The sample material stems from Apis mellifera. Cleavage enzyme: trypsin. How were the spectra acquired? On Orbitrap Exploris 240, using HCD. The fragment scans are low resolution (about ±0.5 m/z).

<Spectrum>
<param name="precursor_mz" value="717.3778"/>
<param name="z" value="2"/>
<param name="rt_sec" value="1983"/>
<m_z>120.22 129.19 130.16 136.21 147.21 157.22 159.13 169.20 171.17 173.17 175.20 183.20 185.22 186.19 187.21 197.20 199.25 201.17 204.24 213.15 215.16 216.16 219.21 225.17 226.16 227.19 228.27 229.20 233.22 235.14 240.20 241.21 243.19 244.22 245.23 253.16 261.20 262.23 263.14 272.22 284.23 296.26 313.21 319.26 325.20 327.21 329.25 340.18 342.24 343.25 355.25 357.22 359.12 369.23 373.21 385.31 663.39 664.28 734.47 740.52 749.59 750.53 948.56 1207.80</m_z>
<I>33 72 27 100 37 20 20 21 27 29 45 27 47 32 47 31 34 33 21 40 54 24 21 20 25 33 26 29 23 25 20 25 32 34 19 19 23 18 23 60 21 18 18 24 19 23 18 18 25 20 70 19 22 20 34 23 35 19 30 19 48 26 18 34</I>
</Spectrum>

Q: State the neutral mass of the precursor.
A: A neutral mass of 1432.741 Da follows from (m/z − 1.00728) × 2.

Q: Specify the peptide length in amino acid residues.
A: Number of residues: 14.

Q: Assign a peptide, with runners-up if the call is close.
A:
1) DGVTLTLSTNIDGK [99%]

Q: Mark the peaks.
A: 147.21 (y1), 204.24 (y2), 319.26 (y3), 734.47 (y7), 948.56 (y9), 173.17 (b2), 272.22 (b3), 373.21 (b4), 129.19 (y1-H2O), 187.21 (y2-NH3), 355.25 (b4-H2O), 244.22 (a3)

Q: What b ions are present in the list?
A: b2, b3 and b4.

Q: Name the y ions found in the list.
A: y1, y2, y3, y7 and y9.